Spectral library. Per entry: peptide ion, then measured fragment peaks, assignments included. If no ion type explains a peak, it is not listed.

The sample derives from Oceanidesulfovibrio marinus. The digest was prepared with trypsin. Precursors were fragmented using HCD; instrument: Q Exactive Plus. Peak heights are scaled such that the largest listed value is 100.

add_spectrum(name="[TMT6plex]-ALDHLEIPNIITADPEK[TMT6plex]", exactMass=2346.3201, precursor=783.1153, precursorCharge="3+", mzs=[110.071,183.149,184.108,187.071,197.128,199.107,211.144,212.103,215.139,227.102,228.134,230.170,243.133,301.206,301.688,325.186,333.691,376.275,390.233,414.290,438.270,454.755,502.290,505.317,511.296,529.317,559.824,602.370,616.844,663.876,664.379,666.377,673.387,717.397,729.930,771.444,788.434,889.482,908.503,993.590,1002.567,1021.587,1326.745], intensities=[7,3,4,2,2,2,2,34,4,3,2,17,3,3,8,34,19,40,11,4,10,65,3,5,33,15,5,100,25,2,3,11,18,15,3,5,11,24,25,3,11,36,6], ion=["imm H","int(IP-CO)","int(PN-CO)","int(AD)","int(IT-H2O)","int(PE-CO)","int(IP)","int(PN)","int(IT)","int(PE)","int(NI)","intact tag","int(LE)","b1","y3^2+","int(IPN)","b4^2+","y1","b5^2+","b2","int(IPNI)","b6^2+","b7-H2O^2+","y2","b7^2+","b3","b8^2+","y3","b9^2+","y10^2+","b10-H2O^2+","b4","b10^2+","y4","b11^2+","b12-H2O^2+","y5","y6","b6","a7","y7","b7","y10"])
Reliability: firm, 99%

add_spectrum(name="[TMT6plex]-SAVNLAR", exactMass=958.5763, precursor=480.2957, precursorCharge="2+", mzs=[112.087,157.108,158.092,175.119,229.129,230.170,246.156,317.202,388.239,487.307,601.350,686.438,714.436,785.472], intensities=[18,5,33,100,5,28,10,8,4,6,14,2,6,3], ion=["imm R-NH3","y1-H2O","y1-NH3","y1","y2-NH3","intact tag","y2","b1","b2","b3","b4","a5","b5","b6"])
Reliability: firm, 98%

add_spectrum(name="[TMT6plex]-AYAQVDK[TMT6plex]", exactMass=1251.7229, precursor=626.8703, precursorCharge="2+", mzs=[136.075,230.170,273.211,301.207,376.275,436.275,464.270,491.302,507.312,535.306,590.367,617.867,618.358,663.358,718.428,762.431,789.471,877.460,952.531], intensities=[7,100,13,26,76,6,22,11,3,11,7,9,10,11,7,9,11,23,13], ion=["imm Y","intact tag","a1","b1","y1","a2","b2","y2","a3","b3","y3","p-H2O^2+","p-NH3^2+","b4","y4","b5","y5","b6","y6"])
Reliability: firm, 99%

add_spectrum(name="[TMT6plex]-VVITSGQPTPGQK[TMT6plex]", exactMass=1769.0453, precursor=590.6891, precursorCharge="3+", mzs=[101.071,117.066,145.061,155.081,171.113,181.097,186.087,189.087,199.107,230.170,252.670,273.118,283.139,301.242,321.194,329.238,329.707,374.167,376.275,380.231,419.752,428.306,428.757,483.779,487.306,504.333,513.394,541.390,544.328,561.355,584.682,624.426,642.438,658.407,711.459,729.470,759.453,768.482,786.491,838.500,856.508,886.553,914.550,1112.648], intensities=[6,2,8,7,32,9,10,3,22,14,2,7,4,3,5,10,85,2,25,4,6,18,8,1,2,12,2,29,2,30,1,6,26,100,5,13,5,4,14,3,15,9,47,2], ion=["imm Q","int(SG-CO)","int(SG)","int(PG)","int(PT-CO)","int(PT-H2O)","int(GQ)","int(TS)","int(PT)","intact tag","y2^2+","int(SGQ)","int(GQP)","a1","y4-NH3^2+","b1","y4^2+","int(TSGQ)","y1","y5^2+","y6-H2O^2+","b2","y6^2+","y7-H2O^2+","y2-NH3","y2","a3","b3","y3-NH3","y3","p-H2O^3+","b4-H2O","b4","y4","b5-H2O","b5","y5","b6-H2O","b6","y6-H2O","y6","a7","b7","b9"])
Reliability: firm, 99%